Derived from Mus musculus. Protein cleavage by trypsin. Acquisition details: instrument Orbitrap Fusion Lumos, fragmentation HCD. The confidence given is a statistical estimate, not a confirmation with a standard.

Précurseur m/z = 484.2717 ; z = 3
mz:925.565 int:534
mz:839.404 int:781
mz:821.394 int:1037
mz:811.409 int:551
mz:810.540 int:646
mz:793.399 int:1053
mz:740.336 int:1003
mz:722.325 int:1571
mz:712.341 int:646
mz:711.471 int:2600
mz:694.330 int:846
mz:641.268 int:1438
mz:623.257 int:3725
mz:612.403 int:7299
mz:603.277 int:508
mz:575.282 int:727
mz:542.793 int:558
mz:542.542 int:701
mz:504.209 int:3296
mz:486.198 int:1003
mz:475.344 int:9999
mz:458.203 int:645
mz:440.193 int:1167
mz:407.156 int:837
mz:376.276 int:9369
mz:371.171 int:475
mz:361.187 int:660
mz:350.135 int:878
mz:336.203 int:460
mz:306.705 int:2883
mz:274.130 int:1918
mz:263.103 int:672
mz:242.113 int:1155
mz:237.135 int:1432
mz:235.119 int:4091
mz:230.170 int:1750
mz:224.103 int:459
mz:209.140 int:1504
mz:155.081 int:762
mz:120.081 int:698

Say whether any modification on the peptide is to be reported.
Yes, the following: a TMT 6/10/11-plex tag on K11.

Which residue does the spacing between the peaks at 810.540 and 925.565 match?
Peak-to-peak difference 115.025; matches aspartate (D), residue mass 115.027.

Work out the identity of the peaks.
376.276 y1 +K(tmt), 475.344 y2 +V, 612.403 y3 +H, 306.705 y3++, 711.471 y4 +V, 810.540 y5 +V, 925.565 y6 +D, 235.119 b2 +HP, 641.268 b6, 740.336 b7 +V, 839.404 b8 +V, 274.130 b3-H2O, 623.257 b6-H2O, 722.325 b7-H2O, 821.394 b8-H2O, 712.341 a7, 811.409 a8, 155.081 internal-PG, 209.140 internal-VH-CO, 224.103 internal-PGS-H2O, 237.135 internal-VH, 242.113 internal-PGS, 263.103 internal-FD, 336.203 internal-VVH, 350.135 internal-SFD, 407.156 internal-GSFD, 504.209 internal-PGSFD, 603.277 internal-PGSFDV, 120.081 imm(F), 230.170 whole tag

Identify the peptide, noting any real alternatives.
HPGSFDVVHVK(tmt), almost certain, 99%